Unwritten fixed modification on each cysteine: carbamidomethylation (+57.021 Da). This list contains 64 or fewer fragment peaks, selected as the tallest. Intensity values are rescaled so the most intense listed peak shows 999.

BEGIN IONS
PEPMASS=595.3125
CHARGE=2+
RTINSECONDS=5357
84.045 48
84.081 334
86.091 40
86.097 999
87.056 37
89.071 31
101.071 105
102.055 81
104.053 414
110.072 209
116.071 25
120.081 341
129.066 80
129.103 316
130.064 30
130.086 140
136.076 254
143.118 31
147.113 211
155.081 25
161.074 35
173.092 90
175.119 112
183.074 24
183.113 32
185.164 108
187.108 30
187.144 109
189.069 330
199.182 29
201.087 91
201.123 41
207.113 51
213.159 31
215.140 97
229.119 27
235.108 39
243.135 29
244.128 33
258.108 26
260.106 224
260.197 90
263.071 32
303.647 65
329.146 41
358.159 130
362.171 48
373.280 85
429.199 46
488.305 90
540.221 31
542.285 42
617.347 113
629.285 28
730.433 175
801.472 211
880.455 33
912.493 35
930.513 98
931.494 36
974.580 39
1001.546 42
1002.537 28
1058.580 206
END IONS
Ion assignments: 86.097 is imm. L/I, 104.053 is imm. M, 84.081 is imm. K-NH3, 189.069 is b2, 129.103 is y1-H2O, 260.106 is b3, 147.113 is y1, 801.472 is y7, 1058.580 is y10, 730.433 is y6, 130.086 is y1-NH3, 358.159 is internal-IQ[+0.9840]D, 617.347 is y5, 101.071 is internal-GA-CO, 930.513 is y8, 215.140 is internal-IQ[+0.9840]-CO, 201.087 is internal-AE, 488.305 is y4, 260.197 is y2, 173.092 is internal-AE-CO, 373.280 is y3, 102.055 is imm. E, 129.066 is internal-GA, 84.045 is imm. E-H2O, 429.199 is internal-AIQ[+0.9840]D, 1001.546 is y9, 201.123 is internal-DL-CO, 329.146 is internal-GAEA, 161.074 is a2, 243.135 is internal-IQ[+0.9840], 229.119 is internal-DL, 258.108 is internal-GAE, 183.074 is internal-AE-H2O
Ranking:
1. MGAEAIQ[+0.9840]DLLK | 99%
Modified residues: deamidation on Q7
Calculated monoisotopic mass: 1188.6060 Da
Precursor error: +3.7 ppm
Explained intensity: 72%
Bond coverage: 10 of 10
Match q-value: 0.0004
Organism: Streptococcus mutans
Observed mass: 1188.610 Da

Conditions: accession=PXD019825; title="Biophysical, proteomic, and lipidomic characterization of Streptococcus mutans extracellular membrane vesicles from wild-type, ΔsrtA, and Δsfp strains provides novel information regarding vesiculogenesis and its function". In terms of species, the sample is from Streptococcus mutans serotype C. Experimental condition: material: cytoplasmic membrane; medium: Terleckyj defined medium; genotype: srtA deletion. Proteins were proteolysed with trypsin. The instrument used was Q Exactive HF.